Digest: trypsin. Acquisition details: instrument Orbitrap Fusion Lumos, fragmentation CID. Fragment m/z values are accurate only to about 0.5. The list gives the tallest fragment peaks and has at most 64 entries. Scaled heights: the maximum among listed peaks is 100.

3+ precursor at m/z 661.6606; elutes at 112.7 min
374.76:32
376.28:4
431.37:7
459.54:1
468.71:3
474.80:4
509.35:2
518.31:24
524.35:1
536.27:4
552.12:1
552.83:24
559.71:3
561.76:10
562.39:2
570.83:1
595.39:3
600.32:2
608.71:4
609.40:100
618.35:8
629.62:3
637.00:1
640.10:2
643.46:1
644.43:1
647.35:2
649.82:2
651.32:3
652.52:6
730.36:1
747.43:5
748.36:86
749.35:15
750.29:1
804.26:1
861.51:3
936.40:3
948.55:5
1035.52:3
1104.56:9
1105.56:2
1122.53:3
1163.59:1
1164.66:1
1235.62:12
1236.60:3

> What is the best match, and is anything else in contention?
(+229.16)-DSSQSSDVSLPDC(+57.02)K(+229.16) - 0.99

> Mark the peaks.
609.40,b10-18^2+
748.36,y4
374.76,y4^2+
552.83,b9-18^2+
518.31,b8^2+ or y2-18
749.35,y4 M+1
1235.62,b10
561.76,b9^2+
1104.56,b9-18
618.35,b10^2+
431.37,y5^2+
948.55,y6
474.80,y6^2+
376.28,y1
536.27,y2
936.40,b7
1236.60,b10 M+1
1122.53,b9
861.51,y5
1035.52,b8
468.71,b7^2+
651.32,y3
1105.56,b9-18 M+1
647.35,b4

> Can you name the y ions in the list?
y1, y2, y3, y4, y5 and y6.

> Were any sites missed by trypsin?
The peptide contains none.